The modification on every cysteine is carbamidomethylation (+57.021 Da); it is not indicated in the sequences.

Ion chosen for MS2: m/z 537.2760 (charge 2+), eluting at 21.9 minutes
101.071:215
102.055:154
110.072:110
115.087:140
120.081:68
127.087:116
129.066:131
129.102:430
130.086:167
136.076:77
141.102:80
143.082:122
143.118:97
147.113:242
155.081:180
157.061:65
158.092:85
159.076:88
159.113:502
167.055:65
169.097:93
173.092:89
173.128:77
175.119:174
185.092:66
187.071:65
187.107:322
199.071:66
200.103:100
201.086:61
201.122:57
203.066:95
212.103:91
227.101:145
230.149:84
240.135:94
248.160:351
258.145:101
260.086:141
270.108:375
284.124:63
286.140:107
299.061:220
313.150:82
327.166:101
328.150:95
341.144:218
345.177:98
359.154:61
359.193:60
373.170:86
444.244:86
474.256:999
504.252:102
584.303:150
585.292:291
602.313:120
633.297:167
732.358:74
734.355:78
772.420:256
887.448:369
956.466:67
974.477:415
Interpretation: VSDGIQPETK
P(correct): 99%
Other candidates: -
Chemical formula: C45H76N12O18
Error: -2.4 ppm
Share of listed intensity explained: 62%
Cleavages seen: 8 of 9
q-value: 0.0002
Taxon: Chlorella vulgaris
Precursor neutral mass: 1072.537 Da
Explained peaks: y1 +K (147.113); y2 +T (248.160); y4 +PE (474.256); y5 +Q (602.313); y7 +GI (772.420); y8 +D (887.448); y9 +S (974.477); b2 +VS (187.107); b4 +DG (359.154); y1-H2O (129.102); y1-NH3 (130.086); y2-H2O (230.149); y3-H2O (359.193); y5-H2O (584.303); y5-NH3 (585.292); y9-H2O (956.466); b2-H2O (169.097); b3-H2O (284.124); b4-H2O (341.144); a2 (159.113); SD internal (203.066); PE internal (227.101); SDG internal (260.086); DGI internal (286.140); PET internal (328.150); SDGI internal (373.170); immonium Q (101.071); immonium E (102.055)

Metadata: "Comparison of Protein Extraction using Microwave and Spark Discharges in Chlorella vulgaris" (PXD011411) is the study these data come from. The origin of the sample is Chlorella vulgaris. The study compares protein extraction from the green alga Chlorella vulgaris by classical microwave treatment and by a self-developed spark discharge (plasma), and looks at protein modifications to judge which method is gentler. Proteins were recovered from the supernatant and the pellet, processed either directly after treatment or after 2 h incubation on ice. Digestion enzyme: trypsin. Measured on Q Exactive (HCD).